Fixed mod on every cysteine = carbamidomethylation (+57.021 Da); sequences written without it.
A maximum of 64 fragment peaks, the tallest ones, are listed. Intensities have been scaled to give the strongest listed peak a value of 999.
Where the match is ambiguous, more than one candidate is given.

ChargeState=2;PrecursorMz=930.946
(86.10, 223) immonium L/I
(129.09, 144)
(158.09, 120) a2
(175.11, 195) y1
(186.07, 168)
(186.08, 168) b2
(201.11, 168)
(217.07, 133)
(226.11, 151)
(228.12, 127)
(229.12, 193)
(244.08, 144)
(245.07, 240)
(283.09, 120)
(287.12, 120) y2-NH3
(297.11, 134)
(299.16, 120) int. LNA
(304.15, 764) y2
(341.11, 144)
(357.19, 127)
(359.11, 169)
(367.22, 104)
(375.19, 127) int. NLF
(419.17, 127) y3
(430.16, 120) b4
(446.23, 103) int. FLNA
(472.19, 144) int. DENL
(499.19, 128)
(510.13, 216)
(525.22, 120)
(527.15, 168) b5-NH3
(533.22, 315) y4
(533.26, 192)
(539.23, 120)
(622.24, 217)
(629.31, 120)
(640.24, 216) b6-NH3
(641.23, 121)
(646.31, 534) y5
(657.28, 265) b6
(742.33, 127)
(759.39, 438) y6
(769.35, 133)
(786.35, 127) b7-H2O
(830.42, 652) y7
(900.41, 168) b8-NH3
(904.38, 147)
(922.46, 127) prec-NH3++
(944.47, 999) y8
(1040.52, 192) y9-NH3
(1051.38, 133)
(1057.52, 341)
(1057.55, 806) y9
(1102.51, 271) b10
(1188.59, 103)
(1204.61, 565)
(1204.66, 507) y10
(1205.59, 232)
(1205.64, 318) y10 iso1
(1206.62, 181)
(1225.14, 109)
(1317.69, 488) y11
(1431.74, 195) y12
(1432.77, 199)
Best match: NADENLFLNALLNDER
Confidence in the match: 0.99
Close rivals: none
Modified residues: none
Calculated mass: 1859.9014 Da
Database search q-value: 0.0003
From protein: Adenylosuccinate lyase (purB, Q9ZKA2)
Location: 393-408
Organism: Helicobacter pylori

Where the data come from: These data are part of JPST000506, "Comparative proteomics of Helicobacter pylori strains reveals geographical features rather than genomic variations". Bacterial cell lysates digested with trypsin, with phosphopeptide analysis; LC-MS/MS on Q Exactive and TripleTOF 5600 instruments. Sample conditions: organism: Helicobacter pylori. The peptides come from proteins digested with trypsin.